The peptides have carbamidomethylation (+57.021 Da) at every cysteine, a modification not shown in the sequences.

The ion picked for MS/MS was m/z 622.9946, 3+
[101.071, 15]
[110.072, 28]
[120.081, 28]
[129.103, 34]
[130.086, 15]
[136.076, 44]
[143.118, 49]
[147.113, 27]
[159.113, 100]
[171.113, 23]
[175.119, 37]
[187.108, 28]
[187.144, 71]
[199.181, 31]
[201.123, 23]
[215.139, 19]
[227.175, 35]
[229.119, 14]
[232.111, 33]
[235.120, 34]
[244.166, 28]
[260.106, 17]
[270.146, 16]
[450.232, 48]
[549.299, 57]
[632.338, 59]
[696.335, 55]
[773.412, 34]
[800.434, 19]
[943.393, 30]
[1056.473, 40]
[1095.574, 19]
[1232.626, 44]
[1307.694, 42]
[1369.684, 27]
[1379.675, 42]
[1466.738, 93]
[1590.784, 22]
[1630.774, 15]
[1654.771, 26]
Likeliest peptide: SVTIPHHDLTDYVITR - good
PTMs: none
Theoretical neutral mass: 1865.9636 Da
Share of listed intensity explained: 31%
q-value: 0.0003
Observed mass: 1865.962 Da
Order not fixed by the main ion series: S1-V2, T3-I4, D8-T15
Annotation: immonium H = 110.072; immonium Y = 136.076; a(2)+ = 159.113; y(1)+ = 175.119; b(2)+ = 187.108; b(3)-H2O+ = 270.146; y(9)+ = 1095.574; y(10)+ = 1232.626; y(11)+ = 1369.684; y(12)+ = 1466.738

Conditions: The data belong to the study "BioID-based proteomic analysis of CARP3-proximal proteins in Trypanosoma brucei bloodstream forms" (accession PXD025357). Taxonomy: Trypanosoma brucei. Conditions of this sample: material: cells; time: bloodstream form. enzyme=trypsin. The instrument used was Q Exactive. Fragment peaks have been charge-reduced to 1+ wherever their charge could be determined.